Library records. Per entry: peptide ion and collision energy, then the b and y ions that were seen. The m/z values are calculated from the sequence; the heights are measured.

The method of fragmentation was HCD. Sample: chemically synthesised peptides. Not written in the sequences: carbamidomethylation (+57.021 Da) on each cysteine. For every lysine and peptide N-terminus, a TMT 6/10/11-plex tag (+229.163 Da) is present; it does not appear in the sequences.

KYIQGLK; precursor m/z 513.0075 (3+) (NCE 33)
294.218(32) b1 2+, 375.749(80) b2 2+, 376.276(51) y1, 432.291(100) b3 2+, 489.360(15) y2, 496.321(90) b4 2+, 524.831(37) b5 2+, 546.381(80) y3, 581.373(23) b6 2+, 587.428(11) b1
674.440(71) y4, 787.524(14) y5, 863.576(11) b3, 950.587(19) y6, 991.634(7) b4

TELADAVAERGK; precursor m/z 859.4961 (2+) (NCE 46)
331.218(51) b1, 376.276(51) y1, 433.297(50) y2, 460.260(100) b2, 480.295(10) y7 2+, 573.345(36) b3, 589.398(26) y3, 644.382(18) b4, 718.441(4) y4, 759.409(84) b5
789.478(8) y5, 830.446(31) b6, 888.546(5) y6, 929.514(15) b7, 959.584(60) y7, 1145.648(6) y9

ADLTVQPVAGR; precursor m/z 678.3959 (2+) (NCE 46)
175.119(46) y1, 232.140(11) y2, 301.207(21) b1, 303.178(12) y3, 402.246(2) y4, 416.234(100) b2, 499.299(30) y5, 529.318(41) b3, 627.357(5) y6, 630.366(80) b4
726.426(7) y7, 729.434(28) b5, 827.473(7) y8, 857.493(17) b6, 940.557(19) y9, 1055.584(3) y10

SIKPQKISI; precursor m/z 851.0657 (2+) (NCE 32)
685.460(80) b6 2+, 742.002(100) b7 2+, 785.518(60) b8 2+, 787.544(80) b3, 914.587(80) y6

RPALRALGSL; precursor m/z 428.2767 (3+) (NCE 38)
132.102(100) y1, 193.639(64) b1 2+, 219.134(52) y2, 276.155(4) y3, 277.684(6) b3 2+, 334.226(10) b4 2+, 386.271(16) b1, 412.277(18) b5 2+, 447.795(8) b6 2+, 449.279(4) y9 2+
483.324(6) b2, 504.337(8) b7 2+, 532.848(16) b8 2+, 554.361(42) b3, 576.364(6) b9 2+, 616.378(6) y6, 667.445(4) b4, 729.462(4) y7, 800.499(4) y8, 897.552(22) y9

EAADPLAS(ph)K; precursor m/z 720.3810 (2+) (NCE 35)
359.213(22) b1, 376.276(22) y1, 430.250(14) b2, 501.287(11) b3, 616.314(100) b4, 826.451(8) b6

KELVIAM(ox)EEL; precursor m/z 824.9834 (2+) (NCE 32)
132.102(6) y1, 261.145(3) y2, 390.187(4) y3, 521.357(76) b5 2+, 537.222(6) y4, 556.876(100) b6 2+, 587.428(6) b1, 608.260(2) y5, 630.393(45) b7 2+, 694.915(64) b8 2+
716.471(11) b2, 759.436(61) b9 2+, 829.555(15) b3, 928.623(37) b4, 1041.707(30) b5, 1112.744(20) b6, 1259.780(2) b7

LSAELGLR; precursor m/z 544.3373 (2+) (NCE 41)
175.119(87) y1, 288.203(5) y2, 343.254(28) b1, 345.224(8) y3, 373.214(2) y7 2+, 430.286(23) b2, 458.309(49) y4, 501.323(32) b3, 587.351(5) y5, 630.366(100) b4
658.388(9) y6, 743.450(23) b5, 745.420(36) y7, 800.472(56) b6

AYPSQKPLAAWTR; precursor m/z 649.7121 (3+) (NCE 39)
175.119(45) y1, 276.167(6) y2, 301.207(67) b1, 462.246(5) y3, 464.271(59) b2, 533.283(9) y4, 561.323(3) b3, 567.340(51) b6 2+, 586.361(7) y8 2+, 604.320(10) y5
615.866(3) b7 2+, 648.355(6) b4, 650.390(100) y9 2+, 672.408(23) b8 2+, 693.906(9) y10 2+, 707.927(27) b9 2+, 717.404(5) y6, 742.433(57) y11 2+, 743.445(42) b10 2+, 776.414(8) b5
814.457(43) y7, 823.964(19) y12 2+, 836.485(3) b11 2+, 887.009(11) b12 2+, 1171.715(3) y8, 1386.806(2) y10, 1483.858(3) y11

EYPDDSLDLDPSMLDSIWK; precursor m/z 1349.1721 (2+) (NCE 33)
359.213(64) b1, 376.276(53) y1, 522.276(93) b2, 562.355(76) y2, 619.329(3) b3, 675.439(14) y3, 734.356(51) b4, 762.471(80) y4, 849.383(87) b5, 877.498(21) y5
936.415(11) b6, 990.582(13) y6, 1049.499(12) b7, 1121.623(7) y7, 1164.526(39) b8, 1208.655(4) y8, 1277.610(12) b9, 1305.707(100) y9, 1392.637(74) b10, 1420.734(10) y10
1533.818(9) y11

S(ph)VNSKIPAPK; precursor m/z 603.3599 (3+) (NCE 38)
237.168(4) y2 2+, 321.213(3) y4 2+, 376.276(10) y1, 397.169(10) b1, 473.328(100) y2, 527.789(18) b5 2+, 556.384(6) y6 2+, 584.331(38) b6 2+, 599.900(10) y7 2+, 610.280(2) b3
632.857(2) b7 2+, 641.418(85) y4, 656.921(10) y8 2+, 668.376(5) b8 2+, 706.456(9) y9 2+, 754.502(6) y5

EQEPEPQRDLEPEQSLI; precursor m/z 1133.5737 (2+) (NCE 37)
245.186(4) y2, 332.218(5) y3, 359.213(73) b1, 460.277(5) y4, 487.271(59) b2, 589.319(11) y5, 612.315(8) b8 2+, 616.314(100) b3, 669.828(55) b9 2+, 686.372(17) y6
713.367(10) b4, 726.370(6) b10 2+, 777.394(19) y13 2+, 790.891(80) b11 2+, 815.415(7) y7, 839.418(12) b12 2+, 842.409(71) b5, 890.442(19) y15 2+, 903.939(38) b13 2+, 954.471(15) y16 2+
967.968(40) b14 2+, 1011.484(18) b15 2+, 1068.026(15) b16 2+, 1424.738(15) y12, 1580.775(9) b11, 1650.833(9) y14

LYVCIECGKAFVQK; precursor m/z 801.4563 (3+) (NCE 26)
343.254(62) b1, 376.276(36) y1, 504.334(31) y2, 506.318(28) b2, 589.887(9) y6 2+, 603.403(22) y3, 605.386(32) b3, 618.397(15) y7 2+, 698.413(61) y8 2+, 750.471(24) y4
762.934(16) y9 2+, 765.417(24) b4, 791.430(59) b9 2+, 819.476(18) y10 2+, 821.508(21) y5, 826.949(37) b10 2+, 878.501(9) b5, 899.491(53) y11 2+, 900.483(48) b11 2+, 949.026(46) y12 2+
950.017(46) b12 2+, 1007.543(25) b6, 1014.047(28) b13 2+, 1030.557(100) y13 2+, 1167.574(7) b7